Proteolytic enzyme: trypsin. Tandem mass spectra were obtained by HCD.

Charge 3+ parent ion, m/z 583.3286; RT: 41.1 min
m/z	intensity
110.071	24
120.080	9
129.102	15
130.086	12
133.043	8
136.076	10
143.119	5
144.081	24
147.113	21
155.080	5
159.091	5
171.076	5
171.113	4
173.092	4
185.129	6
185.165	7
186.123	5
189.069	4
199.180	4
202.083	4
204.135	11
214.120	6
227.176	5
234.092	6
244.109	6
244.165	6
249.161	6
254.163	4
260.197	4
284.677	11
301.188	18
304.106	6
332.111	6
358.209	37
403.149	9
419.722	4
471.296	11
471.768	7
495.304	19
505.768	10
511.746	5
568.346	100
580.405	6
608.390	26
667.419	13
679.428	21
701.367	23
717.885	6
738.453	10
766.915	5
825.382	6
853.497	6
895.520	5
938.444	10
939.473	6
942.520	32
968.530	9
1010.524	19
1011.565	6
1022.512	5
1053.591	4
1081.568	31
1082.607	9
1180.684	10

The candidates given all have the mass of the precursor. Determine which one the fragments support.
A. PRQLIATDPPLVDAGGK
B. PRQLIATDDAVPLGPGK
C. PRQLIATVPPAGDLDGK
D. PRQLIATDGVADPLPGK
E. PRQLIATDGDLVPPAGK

B, which is PRQLIATDDAVPLGPGK.

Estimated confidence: 99%
Explained peaks: 568.35 y6; 358.21 y4; 1081.57 b10; 608.39 b5; 147.11 y1; 679.43 b6; 1010.52 b9; 495.30 b4; 301.19 y3; 129.10 y1-H2O; 667.42 y7; 130.09 y1-NH3; 204.14 y2; 284.68 y6²⁺; 471.30 y5; 505.77 b9²⁺; 738.45 y8; 403.15 int. ATDD; 332.11 int. TDD; 185.13 int. IA; 186.12 y2-H2O; 155.08 int. GP; 227.18 int. LI; 143.12 int. AV-CO; 199.18 int. LI-CO; 173.09 int. AT; 254.16 b2; 171.11 int. AV